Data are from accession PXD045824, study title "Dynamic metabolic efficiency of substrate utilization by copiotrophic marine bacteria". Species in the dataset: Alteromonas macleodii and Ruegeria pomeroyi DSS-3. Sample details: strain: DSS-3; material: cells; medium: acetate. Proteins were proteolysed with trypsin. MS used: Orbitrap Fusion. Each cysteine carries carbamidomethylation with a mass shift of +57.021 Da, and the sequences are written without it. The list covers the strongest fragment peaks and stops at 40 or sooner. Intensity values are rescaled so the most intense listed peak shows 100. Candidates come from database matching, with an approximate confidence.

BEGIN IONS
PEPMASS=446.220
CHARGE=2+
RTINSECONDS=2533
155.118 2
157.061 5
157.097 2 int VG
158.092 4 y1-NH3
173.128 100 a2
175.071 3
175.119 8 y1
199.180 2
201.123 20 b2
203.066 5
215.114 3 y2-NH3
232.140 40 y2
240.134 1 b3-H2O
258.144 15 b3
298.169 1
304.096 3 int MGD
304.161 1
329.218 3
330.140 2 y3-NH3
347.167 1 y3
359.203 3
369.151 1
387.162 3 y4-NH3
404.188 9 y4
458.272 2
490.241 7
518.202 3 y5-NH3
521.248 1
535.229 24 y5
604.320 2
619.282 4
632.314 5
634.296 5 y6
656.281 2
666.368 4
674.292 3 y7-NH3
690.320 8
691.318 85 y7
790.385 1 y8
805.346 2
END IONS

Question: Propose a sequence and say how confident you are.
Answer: TVGVMGDGR [near certain, 99%]

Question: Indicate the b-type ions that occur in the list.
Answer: b2 and b3.